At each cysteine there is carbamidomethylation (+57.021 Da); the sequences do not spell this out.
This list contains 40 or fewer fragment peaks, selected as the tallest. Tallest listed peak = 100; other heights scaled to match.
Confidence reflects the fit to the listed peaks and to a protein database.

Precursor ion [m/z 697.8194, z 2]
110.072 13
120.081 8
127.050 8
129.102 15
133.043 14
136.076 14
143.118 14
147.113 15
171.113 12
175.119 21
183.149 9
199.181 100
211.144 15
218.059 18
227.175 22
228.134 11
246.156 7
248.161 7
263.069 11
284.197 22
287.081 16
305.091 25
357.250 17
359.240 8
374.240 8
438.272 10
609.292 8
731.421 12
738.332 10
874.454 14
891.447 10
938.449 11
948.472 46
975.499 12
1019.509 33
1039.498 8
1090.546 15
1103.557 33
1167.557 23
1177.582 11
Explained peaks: 175.12 -> y1+, 246.16 -> y2+, 359.24 -> y3+, 731.42 -> y6+, 891.45 -> y7+, 948.47 -> y8+, 1019.51 -> y9+, 1090.55 -> y10+, 1177.58 -> y11+, 218.06 -> b2+, 305.09 -> b3+, 609.29 -> y12-NH3++, 287.08 -> b3-H2O+, 133.04 -> a1+, 284.20 -> int. VLA
Best hit: CGSAAGCWSVLAR (prob. 99%)
PTMs: only the fixed ones | Chemical formula: C57H91N19O18S2 | Bond coverage: 9 of 12 | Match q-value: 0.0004 | Protein's organism: Spodoptera frugiperda

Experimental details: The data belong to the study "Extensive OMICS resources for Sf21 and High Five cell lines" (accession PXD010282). Species in the dataset: Spodoptera frugiperda and Trichoplusia ni. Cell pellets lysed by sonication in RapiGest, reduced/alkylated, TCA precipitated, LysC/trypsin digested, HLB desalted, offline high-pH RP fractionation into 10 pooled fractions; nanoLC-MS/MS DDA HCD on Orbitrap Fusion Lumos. Conditions of this sample: strain: Sf21; material: cells; extract: tryptic peptides, high pH reversed-phase prefractionated; method: MaxQuant Andromeda peak list, HCD FTMS. Digestion was done with trypsin. Charge deconvolution was applied to those fragments whose charge was readable.